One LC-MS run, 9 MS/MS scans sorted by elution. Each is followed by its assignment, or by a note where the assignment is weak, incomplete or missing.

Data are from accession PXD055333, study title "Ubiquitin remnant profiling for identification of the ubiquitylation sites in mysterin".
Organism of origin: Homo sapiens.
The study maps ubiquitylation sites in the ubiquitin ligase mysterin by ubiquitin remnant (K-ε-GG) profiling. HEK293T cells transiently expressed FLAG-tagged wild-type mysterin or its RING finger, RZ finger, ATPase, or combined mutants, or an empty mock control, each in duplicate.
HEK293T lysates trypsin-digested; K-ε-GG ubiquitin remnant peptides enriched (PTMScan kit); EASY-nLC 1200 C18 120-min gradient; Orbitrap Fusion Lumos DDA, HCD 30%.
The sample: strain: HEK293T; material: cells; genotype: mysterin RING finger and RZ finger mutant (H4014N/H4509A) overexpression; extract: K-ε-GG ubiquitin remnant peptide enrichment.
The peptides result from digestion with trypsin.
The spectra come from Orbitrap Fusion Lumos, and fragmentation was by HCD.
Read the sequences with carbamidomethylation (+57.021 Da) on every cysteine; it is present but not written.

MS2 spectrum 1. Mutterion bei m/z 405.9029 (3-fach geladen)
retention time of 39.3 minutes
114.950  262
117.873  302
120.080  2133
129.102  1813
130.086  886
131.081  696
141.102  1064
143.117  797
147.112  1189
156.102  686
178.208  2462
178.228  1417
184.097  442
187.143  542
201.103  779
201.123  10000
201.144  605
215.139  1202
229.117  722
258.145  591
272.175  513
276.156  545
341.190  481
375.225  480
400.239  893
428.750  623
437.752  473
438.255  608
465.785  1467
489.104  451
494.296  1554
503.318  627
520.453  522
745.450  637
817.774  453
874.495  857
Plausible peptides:
1. DILEK(+114.04)KVEK 95%
Monoisotopic mass: 1214.6871 Da
Cleavages seen: 7 of 8
Protein match: Heat shock protein HSP 90-alpha (HSP90AA1, P07900)
Protein positions: 577-585
Taxon: Homo sapiens
Assigned peaks:
a2	201.123
y1-H2O	129.102
y7 2+	494.296
y1	147.112
y1-NH3	130.086
y6	874.495
b2	229.117
y5	745.450
y4	503.318
y6-H2O 2+	428.750
y2-H2O	258.145
y2	276.156
y3	375.225
y6 2+	437.752

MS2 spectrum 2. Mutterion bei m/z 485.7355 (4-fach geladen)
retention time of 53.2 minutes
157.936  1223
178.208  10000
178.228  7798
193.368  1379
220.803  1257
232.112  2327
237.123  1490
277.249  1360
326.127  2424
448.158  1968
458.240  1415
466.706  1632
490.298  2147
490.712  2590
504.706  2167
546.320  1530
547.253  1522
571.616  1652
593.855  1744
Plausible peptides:
1. CVDDHMHLIPTMTK(+114.04)K 50%
2. CVDDHMHLIPTMTKK(+114.04) 10%
Too few site-determining ions to place the modification firmly.
Assigned peaks (first sequence):
a2	232.112
b8 2+	504.706
y3	490.298
b7 2+	448.158

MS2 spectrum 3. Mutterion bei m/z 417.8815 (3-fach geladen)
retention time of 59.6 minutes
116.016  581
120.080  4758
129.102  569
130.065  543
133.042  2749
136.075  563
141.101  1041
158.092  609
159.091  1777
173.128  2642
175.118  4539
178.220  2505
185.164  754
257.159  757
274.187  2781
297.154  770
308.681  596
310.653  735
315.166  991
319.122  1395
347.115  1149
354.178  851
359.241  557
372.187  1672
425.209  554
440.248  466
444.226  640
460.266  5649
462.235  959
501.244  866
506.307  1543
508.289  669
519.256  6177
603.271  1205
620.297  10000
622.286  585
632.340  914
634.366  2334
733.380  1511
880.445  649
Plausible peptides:
1. K(+114.04)EFICWVR 99%
Monoisotopic mass: 1250.6230 Da
Cleavages seen: 6 of 7
Protein match: E3 ubiquitin-protein ligase RNF213 (RNF213, Q63HN8)
Protein positions: 1425-1432
Taxon: Homo sapiens
Assigned peaks:
y4	620.297
b3	519.256
y3	460.266
immonium F	120.080
y1	175.118
y2	274.187
immonium C(cam)	133.042
immonium W	159.091
b2	372.187
y5	733.380
CW-CO internal	319.122
y4-NH3	603.271
CW internal	347.115
b4	632.340
b3-H2O	501.244
b2-H2O	354.178
y2-NH3	257.159
y4 2+	310.653
y6	880.445
y1-NH3	158.092

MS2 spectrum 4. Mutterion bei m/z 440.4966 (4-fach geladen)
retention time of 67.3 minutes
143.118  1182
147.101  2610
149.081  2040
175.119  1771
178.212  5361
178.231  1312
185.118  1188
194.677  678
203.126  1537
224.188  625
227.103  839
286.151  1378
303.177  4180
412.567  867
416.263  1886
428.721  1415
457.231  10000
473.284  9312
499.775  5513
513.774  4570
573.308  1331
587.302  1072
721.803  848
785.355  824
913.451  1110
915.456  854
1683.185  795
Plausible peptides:
1. KLFNESHGIFLGLQR 99%
Monoisotopic mass: 1757.9577 Da
Cleavages seen: 8 of 14
Protein match: Nuclear pore complex protein Nup85 (NUP85, Q9BW27)
Protein positions: 70-84
Taxon: Homo sapiens
Assigned peaks:
b8 2+	457.231
y4	473.284
b9 2+	513.774
y2	303.177
y3	416.263
y1	175.119
b7 2+	428.721
b7 3+	286.151
b8	913.451
b10 2+	587.302

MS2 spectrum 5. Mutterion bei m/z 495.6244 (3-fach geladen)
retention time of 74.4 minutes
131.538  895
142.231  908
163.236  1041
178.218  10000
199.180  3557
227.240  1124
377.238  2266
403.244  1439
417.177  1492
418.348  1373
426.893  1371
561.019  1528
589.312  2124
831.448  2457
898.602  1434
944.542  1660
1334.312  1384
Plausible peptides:
1. LIVSQLK(+114.04)WLDR 90%
Monoisotopic mass: 1483.8511 Da
Cleavages seen: 3 of 10
Protein match: Fanconi anemia group D2 protein (FANCD2, Q9BXW9)
Protein positions: 175-185
Taxon: Homo sapiens
Assigned peaks:
a2	199.180
y5	831.448
y4	589.312
y6	944.542

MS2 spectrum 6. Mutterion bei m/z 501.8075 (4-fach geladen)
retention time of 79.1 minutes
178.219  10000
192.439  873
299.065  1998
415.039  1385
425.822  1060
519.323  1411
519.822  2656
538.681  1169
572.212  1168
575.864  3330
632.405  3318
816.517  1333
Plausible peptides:
1. ASITPGTILIILTGRHRGK 60%
Assigned peaks:
y10 2+	575.864
y11 2+	632.405
y9 2+	519.323
y15 2+	816.517

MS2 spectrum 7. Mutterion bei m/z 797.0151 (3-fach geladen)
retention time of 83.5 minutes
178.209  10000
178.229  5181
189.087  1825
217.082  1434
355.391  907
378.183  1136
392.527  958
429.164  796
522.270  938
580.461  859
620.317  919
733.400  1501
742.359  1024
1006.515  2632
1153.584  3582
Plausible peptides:
1. SETEEMGDEEVFSWLK(+114.04)CAK 90%
Monoisotopic mass: 2388.0250 Da
Cleavages seen: 6 of 18
Protein match: Lysine-specific demethylase 3B (KDM3B, Q7LBC6)
Protein positions: 1066-1084
Taxon: Homo sapiens
Assigned peaks:
y8	1153.584
y7	1006.515
a2	189.087
y5	733.400
b2	217.082
y3	378.183
y4	620.317
b4-H2O	429.164

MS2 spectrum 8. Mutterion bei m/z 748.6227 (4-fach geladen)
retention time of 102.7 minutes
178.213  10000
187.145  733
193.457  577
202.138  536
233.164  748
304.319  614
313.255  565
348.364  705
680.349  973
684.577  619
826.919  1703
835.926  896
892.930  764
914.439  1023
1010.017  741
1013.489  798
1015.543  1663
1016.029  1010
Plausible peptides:
1. TEHKLEITM(+15.99)LSQGVSMLYSFFM(+15.99)PAAK 45%
2. TEHKLEITMLSQGVSM(+15.99)LYSFFM(+15.99)PAAK 15%
Too few site-determining ions to place the modification firmly.
Assigned peaks (first sequence):
b15-H2O 2+	826.919
y8	914.439
y6	680.349
b15 2+	835.926
b16-NH3 2+	892.930

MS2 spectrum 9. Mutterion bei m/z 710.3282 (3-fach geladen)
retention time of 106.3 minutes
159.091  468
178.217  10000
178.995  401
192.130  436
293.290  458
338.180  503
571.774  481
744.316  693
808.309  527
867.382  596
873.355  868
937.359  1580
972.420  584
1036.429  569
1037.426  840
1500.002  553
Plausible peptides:
1. WFYSPWLLVECYM(+15.99)YR 90%
Monoisotopic mass: 2127.9587 Da
Cleavages seen: 5 of 14
Protein match: Damage-control phosphatase ARMT1 (ARMT1, Q9H993)
Protein positions: 108-122
Taxon: Homo sapiens
Assigned peaks:
y6	937.359
y6-CH4SO	873.355
y5-CH4SO	744.316
b6	867.382
y7-CH4SO	972.420
y7	1036.429
y5	808.309
y2	338.180
immonium W	159.091